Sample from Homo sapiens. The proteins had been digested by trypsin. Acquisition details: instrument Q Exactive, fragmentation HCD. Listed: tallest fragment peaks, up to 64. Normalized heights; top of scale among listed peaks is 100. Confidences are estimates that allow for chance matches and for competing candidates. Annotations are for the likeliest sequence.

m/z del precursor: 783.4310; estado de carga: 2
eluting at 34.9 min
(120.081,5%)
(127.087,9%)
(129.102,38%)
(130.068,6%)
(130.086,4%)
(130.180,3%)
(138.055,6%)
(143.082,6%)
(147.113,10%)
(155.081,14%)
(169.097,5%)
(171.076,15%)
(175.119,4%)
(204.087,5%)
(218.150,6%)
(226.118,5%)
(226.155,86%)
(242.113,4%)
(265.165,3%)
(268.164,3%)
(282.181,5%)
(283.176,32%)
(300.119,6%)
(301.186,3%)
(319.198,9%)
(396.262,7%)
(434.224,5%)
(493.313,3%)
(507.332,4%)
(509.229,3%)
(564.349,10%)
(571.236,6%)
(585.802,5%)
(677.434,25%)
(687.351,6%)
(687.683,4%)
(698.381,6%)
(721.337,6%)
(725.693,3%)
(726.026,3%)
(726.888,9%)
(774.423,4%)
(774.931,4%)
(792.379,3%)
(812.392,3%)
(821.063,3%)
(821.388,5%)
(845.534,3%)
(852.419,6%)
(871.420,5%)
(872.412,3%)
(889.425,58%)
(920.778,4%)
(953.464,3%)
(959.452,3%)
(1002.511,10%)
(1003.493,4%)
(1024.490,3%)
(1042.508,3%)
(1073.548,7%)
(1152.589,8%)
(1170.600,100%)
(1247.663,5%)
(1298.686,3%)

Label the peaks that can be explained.
1170.600 [y12], 226.155 [PK internal], 889.425 [y9], 129.102 [y1-H2O], 283.176 [GPK internal], 677.434 [b7], 155.081 [GP internal], 147.113 [y1], 1002.511 [y10], 564.349 [b6], 127.087 [GP-CO internal], 726.888 [y15(2+)], 319.198 [y3], 1152.589 [y12-H2O], 396.262 [b4], 1073.548 [y11], 218.150 [y2], 571.236 [PAGTED internal], 721.337 [y7], 698.381 [y14(2+)], 282.181 [PAL internal], 434.224 [y4], 871.420 [y9-H2O], 1247.663 [b13], 169.097 [PA internal], 585.802 [y12(2+)], 226.118 [PAG internal], 774.931 [parent-H2O(2+) 13C], 774.423 [parent-H2O(2+)], 507.332 [PKPAL internal], 130.086 [y1-NH3], 268.164 [b3], 1298.686 [y13], 301.186 [y3-H2O], 493.313 [b5], 792.379 [y8]

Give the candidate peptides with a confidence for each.
* LGPKPALPAGTEDTAK [0.99]